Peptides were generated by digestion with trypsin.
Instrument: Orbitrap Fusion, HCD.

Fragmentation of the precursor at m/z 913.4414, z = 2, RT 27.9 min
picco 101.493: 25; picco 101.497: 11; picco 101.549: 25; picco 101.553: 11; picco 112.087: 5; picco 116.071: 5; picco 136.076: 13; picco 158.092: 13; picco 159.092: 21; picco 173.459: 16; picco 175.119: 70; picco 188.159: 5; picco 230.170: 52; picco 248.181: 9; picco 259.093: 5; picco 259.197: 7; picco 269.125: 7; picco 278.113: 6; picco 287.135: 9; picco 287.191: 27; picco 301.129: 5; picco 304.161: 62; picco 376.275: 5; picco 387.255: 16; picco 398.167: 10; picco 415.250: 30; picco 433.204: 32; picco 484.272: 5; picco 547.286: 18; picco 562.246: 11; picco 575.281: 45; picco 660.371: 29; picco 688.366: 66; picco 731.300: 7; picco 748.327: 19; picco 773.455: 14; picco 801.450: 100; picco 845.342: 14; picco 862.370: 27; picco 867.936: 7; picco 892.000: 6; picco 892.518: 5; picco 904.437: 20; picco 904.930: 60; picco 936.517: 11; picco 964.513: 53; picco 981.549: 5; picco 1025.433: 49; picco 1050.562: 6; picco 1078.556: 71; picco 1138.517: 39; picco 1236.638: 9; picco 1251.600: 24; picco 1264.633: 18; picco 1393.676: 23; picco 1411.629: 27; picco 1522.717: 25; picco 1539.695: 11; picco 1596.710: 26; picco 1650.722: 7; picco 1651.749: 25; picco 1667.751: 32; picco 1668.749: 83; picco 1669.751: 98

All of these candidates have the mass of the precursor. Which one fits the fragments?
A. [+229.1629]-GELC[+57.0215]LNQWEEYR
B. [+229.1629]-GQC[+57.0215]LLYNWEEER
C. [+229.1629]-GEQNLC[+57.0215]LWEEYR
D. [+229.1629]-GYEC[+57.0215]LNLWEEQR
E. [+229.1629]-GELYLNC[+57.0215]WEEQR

Choice B ([+229.1629]-GQC[+57.0215]LLYNWEEER).

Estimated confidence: near certain, 99%
Peak annotations:
  175.12 y1+
  304.16 y2+
  433.20 y3+
  562.25 y4+
  748.33 y5+
  862.37 y6+
  1025.43 y7+
  1138.52 y8+
  1251.60 y9+
  1411.63 y10+
  1539.70 y11+
  287.19 b1+
  415.25 b2+
  575.28 b3+
  688.37 b4+
  801.45 b5+
  964.51 b6+
  1078.56 b7+
  1264.63 b8+
  1393.68 b9+
  1522.72 b10+
  1651.75 b11+
  158.09 y1-NH3+
  287.14 y2-NH3+
  731.30 y5-NH3+
  845.34 y6-NH3+
  259.20 a1+
  387.26 a2+
  547.29 a3+
  660.37 a4+
  773.46 a5+
  936.52 a6+
  1050.56 a7+
  1236.64 a8+
  904.44 precursor-H2O++
  904.93 precursor-NH3++
  259.09 internal EE
  278.11 internal YN
  301.13 internal NW
  112.09 R-NH3 immonium
  136.08 Y immonium
  159.09 W immonium
  230.17 whole tag